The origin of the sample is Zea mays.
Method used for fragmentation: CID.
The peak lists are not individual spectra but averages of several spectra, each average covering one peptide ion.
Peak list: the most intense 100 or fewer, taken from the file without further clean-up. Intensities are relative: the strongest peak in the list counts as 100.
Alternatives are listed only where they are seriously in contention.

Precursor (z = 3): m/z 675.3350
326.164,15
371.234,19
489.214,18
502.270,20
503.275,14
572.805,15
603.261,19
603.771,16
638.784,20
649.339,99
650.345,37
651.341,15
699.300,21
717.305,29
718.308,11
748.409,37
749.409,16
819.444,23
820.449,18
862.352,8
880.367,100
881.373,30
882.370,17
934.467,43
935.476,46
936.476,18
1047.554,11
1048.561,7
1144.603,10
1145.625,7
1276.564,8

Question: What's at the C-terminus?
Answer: Arginine, symbol R.

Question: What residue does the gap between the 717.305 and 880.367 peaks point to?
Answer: A residue mass of 163.063, that of tyrosine (Y), matches the observed gap of 163.062.

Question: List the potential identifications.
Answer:
1) KNSQDGSYPIDAVFMPVR (confidence 0.99)

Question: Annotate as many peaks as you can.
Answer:
ion	m/z
y3	371.234
y4	502.270
y5	649.339
y6	748.409
y7	819.444
y8	934.467
y9	1047.554
y10	1144.603
y10²⁺	572.805
b7	717.305
b8	880.367
b9²⁺	489.214
b11²⁺	603.261
b12	1276.564
b12²⁺	638.784
b7-H2O	699.300
b8-H2O	862.352
int PID	326.164
y4 13C	503.275
b11²⁺ 13C	603.771
y5 13C	650.345
y5 13C2	651.341
b7 13C	718.308
y6 13C	749.409
y7 13C	820.449
b8 13C	881.373
b8 13C2	882.370
y8 13C	935.476
y8 13C2	936.476
y9 13C	1048.561
y10 13C	1145.625

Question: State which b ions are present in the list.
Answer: b7, b8, b9, b11 and b12.

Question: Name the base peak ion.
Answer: Peak at m/z 880.367, assigned b8: the first 8 residues (KNSQDGSY), charge 1+.

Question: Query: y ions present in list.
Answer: y3, y4, y5, y6, y7, y8, y9 and y10.